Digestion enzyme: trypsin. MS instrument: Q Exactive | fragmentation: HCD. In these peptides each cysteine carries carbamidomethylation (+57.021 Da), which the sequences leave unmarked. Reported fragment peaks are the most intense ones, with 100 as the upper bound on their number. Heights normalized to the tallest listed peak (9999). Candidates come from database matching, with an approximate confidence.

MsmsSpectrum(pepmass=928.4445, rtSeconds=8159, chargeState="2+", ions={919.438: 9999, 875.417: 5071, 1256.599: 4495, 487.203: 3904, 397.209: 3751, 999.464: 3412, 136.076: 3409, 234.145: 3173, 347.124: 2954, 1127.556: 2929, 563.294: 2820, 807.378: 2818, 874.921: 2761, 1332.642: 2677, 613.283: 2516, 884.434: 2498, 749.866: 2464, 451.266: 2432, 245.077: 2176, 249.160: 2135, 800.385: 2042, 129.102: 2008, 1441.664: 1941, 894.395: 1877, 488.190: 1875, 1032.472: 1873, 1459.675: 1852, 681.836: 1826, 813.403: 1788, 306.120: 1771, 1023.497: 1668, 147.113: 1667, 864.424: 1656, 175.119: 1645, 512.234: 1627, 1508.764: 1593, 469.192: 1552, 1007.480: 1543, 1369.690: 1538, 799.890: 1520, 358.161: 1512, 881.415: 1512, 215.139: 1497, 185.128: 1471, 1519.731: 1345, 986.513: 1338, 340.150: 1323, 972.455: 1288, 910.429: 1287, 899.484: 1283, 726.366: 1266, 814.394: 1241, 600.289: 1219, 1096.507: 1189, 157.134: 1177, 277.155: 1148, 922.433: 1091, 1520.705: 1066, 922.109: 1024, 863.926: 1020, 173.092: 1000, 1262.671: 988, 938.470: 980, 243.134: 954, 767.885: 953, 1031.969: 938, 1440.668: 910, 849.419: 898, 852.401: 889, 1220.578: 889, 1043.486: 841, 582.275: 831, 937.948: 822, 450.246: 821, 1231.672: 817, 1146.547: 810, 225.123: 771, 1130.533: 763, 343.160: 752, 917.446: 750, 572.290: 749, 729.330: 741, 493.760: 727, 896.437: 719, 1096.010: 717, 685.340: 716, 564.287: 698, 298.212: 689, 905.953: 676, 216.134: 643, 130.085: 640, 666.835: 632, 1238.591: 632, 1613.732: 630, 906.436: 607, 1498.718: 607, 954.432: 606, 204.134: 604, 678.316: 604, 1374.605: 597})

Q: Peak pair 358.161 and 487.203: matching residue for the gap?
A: It works out to 129.042, which fits glutamate (E) (residue mass 129.043).

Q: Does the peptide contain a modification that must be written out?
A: Nope.

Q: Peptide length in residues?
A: Residues: 16.

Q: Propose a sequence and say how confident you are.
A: ELDEIEKDASLTDYSK - 99%

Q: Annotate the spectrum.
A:
mz,ion
147.11,y1
234.15,y2
397.21,y3
512.23,y4
613.28,y5
726.37,y6
813.40,y7
884.43,y8
999.46,y9
1127.56,y10
564.29,y10^2+
1256.60,y11
1369.69,y12
685.34,y12^2+
1498.72,y13
749.87,y13^2+
807.38,y14^2+
863.93,y15^2+
243.13,b2
358.16,b3
487.20,b4
600.29,b5
729.33,b6
972.46,b8
1043.49,b9
1130.53,b10
1459.68,b13
129.10,y1-H2O
130.09,y1-NH3
216.13,y2-H2O
1238.59,y11-H2O
225.12,b2-H2O
340.15,b3-H2O
469.19,b4-H2O
582.28,b5-H2O
954.43,b8-H2O
1441.66,b13-H2O
215.14,a2
572.29,a5
919.44,precursor-H2O^2+
245.08,DE internal
136.08,imm Y
864.42,y15^2+ iso1

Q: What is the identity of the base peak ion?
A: The annotation at m/z 919.438 is precursor-H2O^2+, which stands for the whole peptide after loss of water.

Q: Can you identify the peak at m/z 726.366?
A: Peak m/z 726.366 -> y6: the last 6 residues (LTDYSK), charge 1+.

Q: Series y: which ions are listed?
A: y1, y2, y3, y4, y5, y6, y7, y8, y9, y10, y11, y12, y13, y14 and y15.

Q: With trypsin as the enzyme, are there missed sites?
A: 1, after K7.